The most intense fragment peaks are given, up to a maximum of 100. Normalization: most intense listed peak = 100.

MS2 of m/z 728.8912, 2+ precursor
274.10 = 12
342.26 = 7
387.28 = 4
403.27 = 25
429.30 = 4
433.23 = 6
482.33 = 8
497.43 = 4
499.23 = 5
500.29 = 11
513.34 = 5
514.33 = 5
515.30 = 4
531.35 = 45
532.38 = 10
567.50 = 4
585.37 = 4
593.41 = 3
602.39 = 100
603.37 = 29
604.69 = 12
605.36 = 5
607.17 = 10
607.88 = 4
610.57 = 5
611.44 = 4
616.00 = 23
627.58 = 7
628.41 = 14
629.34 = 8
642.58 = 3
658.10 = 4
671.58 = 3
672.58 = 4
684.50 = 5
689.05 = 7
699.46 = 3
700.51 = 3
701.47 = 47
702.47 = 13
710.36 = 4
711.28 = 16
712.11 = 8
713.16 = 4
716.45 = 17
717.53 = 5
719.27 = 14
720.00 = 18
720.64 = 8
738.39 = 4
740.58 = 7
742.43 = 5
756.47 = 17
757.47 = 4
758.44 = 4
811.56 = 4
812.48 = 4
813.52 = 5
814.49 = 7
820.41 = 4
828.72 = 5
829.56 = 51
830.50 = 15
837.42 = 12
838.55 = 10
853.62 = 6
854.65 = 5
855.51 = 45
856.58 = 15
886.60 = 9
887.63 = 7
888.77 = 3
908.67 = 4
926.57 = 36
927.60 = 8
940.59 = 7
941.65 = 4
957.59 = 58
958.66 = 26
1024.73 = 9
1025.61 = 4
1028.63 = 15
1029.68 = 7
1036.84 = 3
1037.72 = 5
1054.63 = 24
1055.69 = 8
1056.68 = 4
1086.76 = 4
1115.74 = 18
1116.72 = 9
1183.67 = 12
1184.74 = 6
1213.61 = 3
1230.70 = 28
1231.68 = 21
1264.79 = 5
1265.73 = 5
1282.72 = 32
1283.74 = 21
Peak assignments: 403.27 (y3), 531.35 (y4), 602.39 (y5), 701.47 (y6), 829.56 (y7), 957.59 (y8), 1028.63 (y9), 1115.74 (y10), 1230.70 (y11), 616.00 (y11++), 342.26 (b3), 429.30 (b4), 500.29 (b5), 628.41 (b6), 756.47 (b7), 855.51 (b8), 926.57 (b9), 1054.63 (b10), 1183.67 (b11), 1282.72 (b12), 513.34 (y4-H2O), 585.37 (y5-NH3), 684.50 (y6-NH3), 811.56 (y7-H2O), 940.59 (y8-NH3), 1213.61 (y11-NH3), 482.33 (b5-H2O), 738.39 (b7-H2O), 837.42 (b8-H2O), 1264.79 (b12-H2O), 720.00 (precursor-H2O++), 532.38 (y4 iso1), 603.37 (y5 iso1), 702.47 (y6 iso1), 757.47 (b7 iso1), 830.50 (y7 iso1), 856.58 (b8 iso1), 927.60 (b9 iso1), 941.65 (y8-NH3 iso1), 958.66 (y8 iso1), 1029.68 (y9 iso1), 1055.69 (b10 iso1), 1116.72 (y10 iso1), 1184.74 (b11 iso1), 1231.68 (y11 iso1), 1283.74 (b12 iso1)
Match: LIDSAQQVAQEVR (prob. 99%)
Chemical formula: C61H105N19O22
Error: -0.2 ppm
Bonds covered: 11 of 12
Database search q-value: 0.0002
Measured neutral mass: 1455.768 Da
Order not fixed by the main ion series: none

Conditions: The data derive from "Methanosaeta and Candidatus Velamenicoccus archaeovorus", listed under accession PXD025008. Protease: trypsin. The instrument was LTQ Orbitrap Velos, and the fragmentation method was CID. Expect fragment mass errors of up to 0.5 m/z.